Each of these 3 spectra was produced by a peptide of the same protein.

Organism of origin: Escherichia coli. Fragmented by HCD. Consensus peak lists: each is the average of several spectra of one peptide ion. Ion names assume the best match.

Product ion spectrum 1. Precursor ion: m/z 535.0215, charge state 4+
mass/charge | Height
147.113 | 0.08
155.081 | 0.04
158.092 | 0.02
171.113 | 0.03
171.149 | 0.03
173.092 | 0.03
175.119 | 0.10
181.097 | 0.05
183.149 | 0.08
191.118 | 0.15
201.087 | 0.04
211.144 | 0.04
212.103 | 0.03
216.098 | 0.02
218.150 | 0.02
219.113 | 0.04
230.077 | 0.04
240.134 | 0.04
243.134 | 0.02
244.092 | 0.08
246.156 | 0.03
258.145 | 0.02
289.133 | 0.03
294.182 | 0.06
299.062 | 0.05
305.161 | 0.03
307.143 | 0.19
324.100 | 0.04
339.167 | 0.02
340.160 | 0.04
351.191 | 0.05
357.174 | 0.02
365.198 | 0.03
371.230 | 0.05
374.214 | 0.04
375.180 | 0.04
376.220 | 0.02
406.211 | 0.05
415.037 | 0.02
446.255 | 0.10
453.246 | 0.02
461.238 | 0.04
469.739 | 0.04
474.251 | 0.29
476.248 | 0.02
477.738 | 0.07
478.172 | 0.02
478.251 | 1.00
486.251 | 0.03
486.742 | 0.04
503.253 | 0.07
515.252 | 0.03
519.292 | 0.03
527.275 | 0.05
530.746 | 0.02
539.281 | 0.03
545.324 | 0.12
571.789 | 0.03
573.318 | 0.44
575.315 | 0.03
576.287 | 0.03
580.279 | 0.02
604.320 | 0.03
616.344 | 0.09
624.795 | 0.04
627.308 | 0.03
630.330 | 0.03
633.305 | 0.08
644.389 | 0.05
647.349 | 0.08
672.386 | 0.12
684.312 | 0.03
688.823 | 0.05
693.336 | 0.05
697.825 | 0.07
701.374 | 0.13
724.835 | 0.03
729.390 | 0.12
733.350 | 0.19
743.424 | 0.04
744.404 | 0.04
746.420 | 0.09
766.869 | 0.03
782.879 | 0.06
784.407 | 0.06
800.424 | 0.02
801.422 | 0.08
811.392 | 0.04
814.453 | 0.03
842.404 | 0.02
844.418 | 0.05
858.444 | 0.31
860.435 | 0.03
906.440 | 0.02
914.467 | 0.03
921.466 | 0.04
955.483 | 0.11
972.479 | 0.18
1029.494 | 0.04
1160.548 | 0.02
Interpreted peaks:
| m/z | ion |
|---|---|
| 147.113 | y1 +K |
| 307.143 | y2 +C[Carbamidomethyl] |
| 406.211 | y3 +V |
| 519.292 | y4 +L |
| 647.349 | y5 +Q |
| 784.407 | y6 +H |
| 921.466 | y7 +H |
| 461.238 | y7 2+ |
| 576.287 | y9 2+ +TE |
| 633.305 | y10 2+ +N |
| 697.825 | y11 2+ +E |
| 733.350 | y12 2+ +A |
| 782.879 | y13 2+ +V |
| 375.180 | b3 +RMS |
| 474.251 | b4 +V |
| 573.318 | b5 +V |
| 672.386 | b6 +V |
| 743.424 | b7 +A |
| 289.133 | y2-H2O |
| 630.330 | y5-NH3 |
| 624.795 | y10-NH3 2+ |
| 688.823 | y11-H2O 2+ |
| 724.835 | y12-NH3 2+ |
| 357.174 | b3-H2O |
| 446.255 | a4 |
| 545.324 | a5 |
| 644.389 | a6 |
Candidate: RMSVVVAENTEHHQLVC[Carbamidomethyl]K
Reliability: 0.99

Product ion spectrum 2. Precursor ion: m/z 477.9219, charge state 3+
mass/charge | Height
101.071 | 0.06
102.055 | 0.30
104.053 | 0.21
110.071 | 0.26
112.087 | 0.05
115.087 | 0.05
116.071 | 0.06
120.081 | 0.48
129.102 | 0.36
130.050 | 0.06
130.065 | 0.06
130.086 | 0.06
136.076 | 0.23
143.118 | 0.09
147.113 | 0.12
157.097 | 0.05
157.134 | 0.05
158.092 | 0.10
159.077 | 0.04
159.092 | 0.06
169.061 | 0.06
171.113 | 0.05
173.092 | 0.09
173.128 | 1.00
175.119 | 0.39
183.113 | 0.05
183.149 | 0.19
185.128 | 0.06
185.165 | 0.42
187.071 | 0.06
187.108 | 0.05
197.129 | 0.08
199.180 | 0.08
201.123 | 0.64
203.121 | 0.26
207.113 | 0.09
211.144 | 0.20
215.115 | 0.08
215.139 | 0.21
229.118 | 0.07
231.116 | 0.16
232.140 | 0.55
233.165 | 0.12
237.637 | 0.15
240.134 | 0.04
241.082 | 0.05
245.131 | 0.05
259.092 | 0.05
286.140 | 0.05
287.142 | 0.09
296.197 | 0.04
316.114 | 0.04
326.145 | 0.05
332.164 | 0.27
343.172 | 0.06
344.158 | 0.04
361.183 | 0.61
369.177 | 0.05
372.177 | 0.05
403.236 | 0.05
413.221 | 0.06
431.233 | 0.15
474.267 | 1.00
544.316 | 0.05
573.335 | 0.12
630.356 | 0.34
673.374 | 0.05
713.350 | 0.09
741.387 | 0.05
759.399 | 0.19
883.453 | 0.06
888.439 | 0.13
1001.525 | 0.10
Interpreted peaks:
| m/z | ion |
|---|---|
| 175.119 | y1 +R |
| 232.140 | y2 +G |
| 361.183 | y3 +E |
| 474.267 | y4 +I |
| 237.637 | y4 2+ |
| 573.335 | y5 +V |
| 630.356 | y6 +G |
| 759.399 | y7 +E |
| 888.439 | y8 +E |
| 1001.525 | y9 +L |
| 201.123 | b2 +SL |
| 332.164 | b3 +M |
| 431.233 | b4 +V |
| 544.316 | b5 +L |
| 158.092 | y1-NH3 |
| 215.115 | y2-NH3 |
| 343.172 | y3-H2O |
| 344.158 | y3-NH3 |
| 741.387 | y7-H2O |
| 183.113 | b2-H2O |
| 413.221 | b4-H2O |
| 173.128 | a2 |
| 403.236 | a4 |
| 129.102 | int GV-CO |
| 157.097 | int GV |
| 159.077 | int EG-CO |
| 169.061 | int EG-H2O |
| 187.071 | int EG |
| 203.121 | int MV-CO |
| 231.116 | int MV |
| 241.082 | int EE-H2O |
| 245.131 | int LM |
| 259.092 | int EE |
| 286.140 | int EGV |
| 316.114 | int EEG |
| 372.177 | int LEE |
| 102.055 | imm E |
| 104.053 | imm M |
| 112.087 | imm R-NH3 |
Candidate: SLMVLEEGVIEGR
Reliability: 0.99

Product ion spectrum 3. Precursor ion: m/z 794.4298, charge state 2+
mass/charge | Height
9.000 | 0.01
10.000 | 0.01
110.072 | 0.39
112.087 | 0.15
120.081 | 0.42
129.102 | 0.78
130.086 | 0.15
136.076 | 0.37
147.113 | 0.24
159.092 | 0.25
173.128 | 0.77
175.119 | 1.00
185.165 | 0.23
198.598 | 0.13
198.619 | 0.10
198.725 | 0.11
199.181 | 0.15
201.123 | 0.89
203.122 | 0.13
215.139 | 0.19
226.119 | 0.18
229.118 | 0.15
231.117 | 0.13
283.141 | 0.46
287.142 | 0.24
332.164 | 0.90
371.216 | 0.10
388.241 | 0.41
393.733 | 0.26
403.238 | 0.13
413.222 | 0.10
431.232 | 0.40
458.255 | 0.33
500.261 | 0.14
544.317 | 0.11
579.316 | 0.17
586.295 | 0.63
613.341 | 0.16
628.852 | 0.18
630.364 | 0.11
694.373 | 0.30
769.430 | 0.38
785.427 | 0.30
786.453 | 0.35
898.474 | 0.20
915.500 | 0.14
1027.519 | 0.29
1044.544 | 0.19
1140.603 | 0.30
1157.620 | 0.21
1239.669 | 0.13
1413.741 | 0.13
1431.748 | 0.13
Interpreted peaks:
| m/z | ion |
|---|---|
| 175.119 | y1 +R |
| 388.241 | y3 +GR |
| 630.364 | y5 +IE |
| 786.453 | y7 +GV |
| 393.733 | y7 2+ |
| 915.500 | y8 +E |
| 458.255 | y8 2+ |
| 1044.544 | y9 +E |
| 1157.620 | y10 +L |
| 579.316 | y10 2+ |
| 628.852 | y11 2+ +V |
| 694.373 | y12 2+ +M |
| 201.123 | b2 +SL |
| 332.164 | b3 +M |
| 431.232 | b4 +V |
| 544.317 | b5 +L |
| 1413.741 | b13 |
| 371.216 | y3-NH3 |
| 500.261 | y4-NH3 |
| 613.341 | y5-NH3 |
| 769.430 | y7-NH3 |
| 898.474 | y8-NH3 |
| 1027.519 | y9-NH3 |
| 1140.603 | y10-NH3 |
| 413.222 | b4-H2O |
| 173.128 | a2 |
| 403.238 | a4 |
| 785.427 | parent-H2O 2+ |
| 203.122 | int MV-CO |
| 231.117 | int MV |
| 112.087 | imm R-NH3 |
Candidate: SLMVLEEGVIEGRR
Reliability: 0.99

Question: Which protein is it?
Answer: Magnesium-transporting ATPase, P-type 1 (mgtA, P0ABB8).

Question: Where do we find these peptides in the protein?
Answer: RMSVVVAENTEHHQLVCK (451-468), SLMVLEEGVIEGR (677-689), SLMVLEEGVIEGRR (677-690).

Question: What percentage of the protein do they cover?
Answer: Covered residues: 32/898 (4%).